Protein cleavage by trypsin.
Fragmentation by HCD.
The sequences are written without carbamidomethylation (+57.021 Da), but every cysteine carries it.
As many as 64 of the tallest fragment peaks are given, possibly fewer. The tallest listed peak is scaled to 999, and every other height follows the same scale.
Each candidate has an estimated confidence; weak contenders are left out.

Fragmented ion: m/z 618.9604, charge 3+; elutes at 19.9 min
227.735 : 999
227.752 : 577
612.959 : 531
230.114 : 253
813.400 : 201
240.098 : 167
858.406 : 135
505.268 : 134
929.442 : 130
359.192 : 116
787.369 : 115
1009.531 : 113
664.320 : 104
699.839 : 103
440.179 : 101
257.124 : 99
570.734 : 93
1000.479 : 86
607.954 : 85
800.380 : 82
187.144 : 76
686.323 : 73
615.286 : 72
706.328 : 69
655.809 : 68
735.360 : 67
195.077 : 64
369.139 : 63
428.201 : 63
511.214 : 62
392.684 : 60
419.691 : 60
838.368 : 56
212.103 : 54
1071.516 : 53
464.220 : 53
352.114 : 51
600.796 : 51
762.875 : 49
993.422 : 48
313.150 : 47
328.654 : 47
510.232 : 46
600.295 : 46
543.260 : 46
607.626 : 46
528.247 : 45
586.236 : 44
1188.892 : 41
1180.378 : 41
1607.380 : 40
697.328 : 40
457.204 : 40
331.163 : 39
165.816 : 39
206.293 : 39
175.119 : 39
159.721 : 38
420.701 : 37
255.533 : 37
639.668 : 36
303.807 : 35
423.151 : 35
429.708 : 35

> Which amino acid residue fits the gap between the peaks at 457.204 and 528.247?
A gap of 71.043 fits alanine (A), residue mass 71.037.

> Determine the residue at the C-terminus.
R = arginine.

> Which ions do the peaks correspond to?
175.119 [y1+]; 240.098 [b2-NH3+]; 257.124 [b2+]; 331.163 [int ATAS]; 369.139 [b3-NH3+]; 420.701 [y8-H2O++]; 429.708 [y8++]; 440.179 [b4-NH3+]; 457.204 [b4+]; 510.232 [b5-H2O+]; 511.214 [b5-NH3+]; 528.247 [b5+]; 600.295 [y12++]; 600.796 [y12++ isotope]; 612.959 [precursor-H2O+++]; 615.286 [y5+]; 655.809 [y13-NH3++]; 664.320 [y13++]; 686.323 [y6+]; 699.839 [y14++]; 735.360 [y15++]; 787.369 [y7+]; 838.368 [b8-NH3+]; 858.406 [y8+]; 929.442 [y9+]; 1000.479 [y10+]; 1071.516 [y11+]

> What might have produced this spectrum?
{"QQEAAQQAAAATASEHSR": "very strong, 99%"}